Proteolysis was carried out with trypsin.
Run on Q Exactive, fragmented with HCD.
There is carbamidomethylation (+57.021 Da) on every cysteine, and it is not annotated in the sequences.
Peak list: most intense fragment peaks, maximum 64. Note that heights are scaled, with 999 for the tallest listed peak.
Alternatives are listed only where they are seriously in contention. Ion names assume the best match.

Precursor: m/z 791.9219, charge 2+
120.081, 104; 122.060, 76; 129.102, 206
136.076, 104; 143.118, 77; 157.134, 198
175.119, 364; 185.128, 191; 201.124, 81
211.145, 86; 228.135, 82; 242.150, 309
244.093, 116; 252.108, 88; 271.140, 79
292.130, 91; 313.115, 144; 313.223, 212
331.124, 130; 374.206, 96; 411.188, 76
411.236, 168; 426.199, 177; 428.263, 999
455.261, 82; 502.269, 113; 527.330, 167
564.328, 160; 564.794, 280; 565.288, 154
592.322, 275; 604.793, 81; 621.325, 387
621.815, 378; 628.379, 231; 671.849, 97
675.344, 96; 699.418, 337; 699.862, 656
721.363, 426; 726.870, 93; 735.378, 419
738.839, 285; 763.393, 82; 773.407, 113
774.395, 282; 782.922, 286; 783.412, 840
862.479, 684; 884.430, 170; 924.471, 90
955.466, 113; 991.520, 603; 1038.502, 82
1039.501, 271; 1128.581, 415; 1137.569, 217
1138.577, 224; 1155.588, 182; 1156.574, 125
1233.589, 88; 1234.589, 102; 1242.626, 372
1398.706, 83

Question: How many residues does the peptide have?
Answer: Number of residues: 15.

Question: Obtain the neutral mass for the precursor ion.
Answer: 1581.829 Da, calculated as (m/z − 1.00728) × 2.

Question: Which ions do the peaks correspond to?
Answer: y4 (428.263) | p-NH3 2+ (783.412) | y8 (862.479) | y13 2+ (699.862) | y9 (991.520) | b7 (721.363) | y14 2+ (735.378) | y10 (1128.581) | y11 2+ (621.815) | y11 (1242.626) | y1 (175.119) | y7 (699.418) | b3 (242.150) | p-H2O 2+ (782.922) | y10 2+ (564.794) | b6 (592.322) | y6 (628.379) | b11-H2O 13C (1138.577) | b11-H2O (1137.569) | a2 (157.134) | b2 (185.128) | b11 (1155.588) | b8 (884.430) | y4-NH3 (411.236) | y5 (527.330) | a6 (564.328) | b9 (955.466) | Imm-Y (136.076) | y14-NH3 2+ (726.870) | NH internal (252.108) | y13 (1398.706) | AGV internal (228.135) | b5 (455.261) | b10-H2O (1038.502) | TV internal (201.124) | GVN internal (271.140)

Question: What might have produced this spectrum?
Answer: IAGVNHEYATVPGVR
Confidence in the match: confident, 99%

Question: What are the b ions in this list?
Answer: b2, b3, b5, b6, b7, b8, b9 and b11.